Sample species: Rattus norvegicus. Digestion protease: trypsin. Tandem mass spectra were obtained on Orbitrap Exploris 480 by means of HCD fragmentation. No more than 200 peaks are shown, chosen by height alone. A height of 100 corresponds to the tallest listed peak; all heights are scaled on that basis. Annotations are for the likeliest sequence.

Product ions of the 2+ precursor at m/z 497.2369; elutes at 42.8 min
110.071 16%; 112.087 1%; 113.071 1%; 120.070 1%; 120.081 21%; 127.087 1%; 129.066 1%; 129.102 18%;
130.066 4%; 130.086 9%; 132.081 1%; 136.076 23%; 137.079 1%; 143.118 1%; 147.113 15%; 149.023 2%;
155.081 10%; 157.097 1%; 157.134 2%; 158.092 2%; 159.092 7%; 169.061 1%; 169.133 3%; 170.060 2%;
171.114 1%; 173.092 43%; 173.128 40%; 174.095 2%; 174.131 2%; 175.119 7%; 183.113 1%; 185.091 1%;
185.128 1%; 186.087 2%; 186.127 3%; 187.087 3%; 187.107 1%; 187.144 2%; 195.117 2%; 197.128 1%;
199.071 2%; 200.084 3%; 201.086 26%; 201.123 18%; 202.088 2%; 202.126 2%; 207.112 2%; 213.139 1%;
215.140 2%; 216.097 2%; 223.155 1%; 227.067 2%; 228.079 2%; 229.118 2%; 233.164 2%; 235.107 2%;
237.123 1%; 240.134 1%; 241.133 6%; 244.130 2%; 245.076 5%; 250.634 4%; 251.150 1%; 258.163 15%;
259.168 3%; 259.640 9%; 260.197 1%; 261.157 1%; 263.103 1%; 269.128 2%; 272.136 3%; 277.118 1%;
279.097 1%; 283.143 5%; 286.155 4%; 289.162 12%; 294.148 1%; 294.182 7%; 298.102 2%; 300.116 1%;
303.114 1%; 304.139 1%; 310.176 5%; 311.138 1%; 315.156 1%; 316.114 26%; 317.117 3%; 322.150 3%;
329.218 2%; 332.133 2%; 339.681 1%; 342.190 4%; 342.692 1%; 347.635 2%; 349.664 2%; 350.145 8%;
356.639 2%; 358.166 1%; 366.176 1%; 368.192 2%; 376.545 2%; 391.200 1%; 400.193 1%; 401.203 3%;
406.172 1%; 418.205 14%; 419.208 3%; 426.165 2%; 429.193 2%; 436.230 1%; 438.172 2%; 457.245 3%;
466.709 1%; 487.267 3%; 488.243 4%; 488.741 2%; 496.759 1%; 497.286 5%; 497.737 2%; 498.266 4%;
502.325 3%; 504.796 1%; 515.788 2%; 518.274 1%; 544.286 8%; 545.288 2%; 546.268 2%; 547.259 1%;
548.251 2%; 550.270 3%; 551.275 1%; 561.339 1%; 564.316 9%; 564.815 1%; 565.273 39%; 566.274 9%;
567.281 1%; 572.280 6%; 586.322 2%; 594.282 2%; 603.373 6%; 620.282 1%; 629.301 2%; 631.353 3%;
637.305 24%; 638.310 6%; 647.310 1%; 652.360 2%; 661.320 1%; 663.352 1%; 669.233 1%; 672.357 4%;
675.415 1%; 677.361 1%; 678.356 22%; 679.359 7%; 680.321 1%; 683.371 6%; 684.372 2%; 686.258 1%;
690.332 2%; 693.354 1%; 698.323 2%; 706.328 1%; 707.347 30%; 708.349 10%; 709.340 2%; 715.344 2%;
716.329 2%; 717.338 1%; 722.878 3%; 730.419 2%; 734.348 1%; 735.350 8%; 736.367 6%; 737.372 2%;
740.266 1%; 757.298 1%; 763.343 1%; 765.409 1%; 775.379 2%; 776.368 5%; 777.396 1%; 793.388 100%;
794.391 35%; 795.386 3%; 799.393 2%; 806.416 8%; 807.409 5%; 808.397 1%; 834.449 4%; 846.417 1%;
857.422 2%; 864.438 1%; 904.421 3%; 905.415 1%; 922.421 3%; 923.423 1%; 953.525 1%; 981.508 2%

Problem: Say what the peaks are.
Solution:
112.09,Imm-R-NH3
120.08,Imm-F
158.09,y1-NH3+
173.09,a2+
174.10,a2+ isotope
175.12,y1+
201.09,b2+
201.12,DL-CO internal
202.09,b2+ isotope
202.13,DL-CO internal isotope
227.07,ED-H2O internal
229.12,DL internal
245.08,ED internal
272.14,y2-NH3+
277.12,FE internal
283.14,y4++
289.16,y2+
298.10,b3-H2O+
316.11,b3+
317.12,b3+ isotope
339.68,y5++
400.19,y3-H2O+
401.20,a4+
418.21,y3+
419.21,y3+ isotope
429.19,b4+
547.26,y4-H2O+
548.25,y4-NH3+
565.27,y4+
566.27,y4+ isotope
567.28,y4+ 2nd isotope
678.36,y5+
679.36,y5+ isotope
775.38,y6-H2O+
776.37,y6-NH3+
793.39,y6+
794.39,y6+ isotope
904.42,y7-H2O+
922.42,y7+
923.42,y7+ isotope

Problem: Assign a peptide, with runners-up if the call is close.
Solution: AEDLFENR
Reliability: very high
Alternative assignments: none